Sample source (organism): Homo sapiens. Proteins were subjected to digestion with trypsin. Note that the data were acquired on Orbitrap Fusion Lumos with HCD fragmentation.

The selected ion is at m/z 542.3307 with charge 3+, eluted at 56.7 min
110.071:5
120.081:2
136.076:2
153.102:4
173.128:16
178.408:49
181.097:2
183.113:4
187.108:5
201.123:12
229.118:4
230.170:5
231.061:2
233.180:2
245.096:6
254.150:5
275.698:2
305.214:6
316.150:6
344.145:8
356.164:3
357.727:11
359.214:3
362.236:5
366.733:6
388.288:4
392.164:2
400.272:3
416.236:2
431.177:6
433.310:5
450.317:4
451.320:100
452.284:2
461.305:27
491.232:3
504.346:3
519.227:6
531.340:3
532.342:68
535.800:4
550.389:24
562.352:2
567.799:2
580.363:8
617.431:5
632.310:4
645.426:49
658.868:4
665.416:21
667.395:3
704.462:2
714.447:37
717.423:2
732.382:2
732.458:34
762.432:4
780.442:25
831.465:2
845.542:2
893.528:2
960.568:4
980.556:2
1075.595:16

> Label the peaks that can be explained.
451.32: y1
550.39: y2
275.70: y2 2+
665.42: y3
780.44: y4
893.53: y5
980.56: y6
362.24: b1
461.31: b2
532.34: b3
645.43: b4
732.46: b5
845.54: b6
960.57: b7
1075.60: b8
762.43: y4-H2O
714.45: b5-H2O
433.31: a2
504.35: a3
617.43: a4
704.46: a5
173.13: internal LS-CO
183.11: internal LS-H2O
201.12: internal LS
229.12: internal LD
231.06: internal DD
316.15: internal SLD
344.15: internal LDD
431.18: internal SLDD
305.21: tag ion

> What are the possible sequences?
#1 [+304.2071]-GVALSLDDVK[+304.2071]: confident

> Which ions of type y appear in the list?
y1, y2, y3, y4, y5 and y6.

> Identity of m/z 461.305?
Assignment for m/z 461.305: b2, i.e. the first 2 residues (GV), charge 1+.